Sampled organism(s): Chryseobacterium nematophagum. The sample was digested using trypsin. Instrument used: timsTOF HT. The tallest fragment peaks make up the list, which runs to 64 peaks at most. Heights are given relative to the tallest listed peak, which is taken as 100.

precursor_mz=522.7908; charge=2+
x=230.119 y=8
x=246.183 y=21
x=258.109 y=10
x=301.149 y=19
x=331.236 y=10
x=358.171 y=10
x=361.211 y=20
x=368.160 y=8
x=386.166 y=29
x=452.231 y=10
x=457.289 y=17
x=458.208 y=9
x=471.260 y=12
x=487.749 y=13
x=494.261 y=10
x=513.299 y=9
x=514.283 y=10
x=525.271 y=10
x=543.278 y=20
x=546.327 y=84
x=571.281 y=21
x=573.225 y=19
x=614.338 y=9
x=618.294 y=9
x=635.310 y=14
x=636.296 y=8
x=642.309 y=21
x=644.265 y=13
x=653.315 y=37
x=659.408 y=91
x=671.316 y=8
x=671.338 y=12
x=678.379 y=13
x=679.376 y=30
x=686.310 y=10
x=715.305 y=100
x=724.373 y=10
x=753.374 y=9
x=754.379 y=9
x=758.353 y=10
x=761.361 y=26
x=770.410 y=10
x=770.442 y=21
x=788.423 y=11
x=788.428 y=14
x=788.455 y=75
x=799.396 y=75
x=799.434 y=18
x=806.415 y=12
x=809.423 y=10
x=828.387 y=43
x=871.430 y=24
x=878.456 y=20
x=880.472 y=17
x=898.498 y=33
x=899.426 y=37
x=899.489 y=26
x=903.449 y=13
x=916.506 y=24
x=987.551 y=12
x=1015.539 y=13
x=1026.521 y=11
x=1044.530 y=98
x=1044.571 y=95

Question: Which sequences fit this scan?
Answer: GAQEIGKDVK 0.99

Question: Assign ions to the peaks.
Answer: y2 (246.183); internal GKD (301.149); a4 (358.171); y3 (361.211); b4-H2O (368.160); b4 (386.166); p-NH3²⁺ (514.283); y5 (546.327); y6 (659.408); y7-H2O (770.442); y7 (788.455); b8 (799.396); y8-H2O (898.498); y8-NH3 (899.489); y8 (916.506); y9 (987.551); p (1044.571)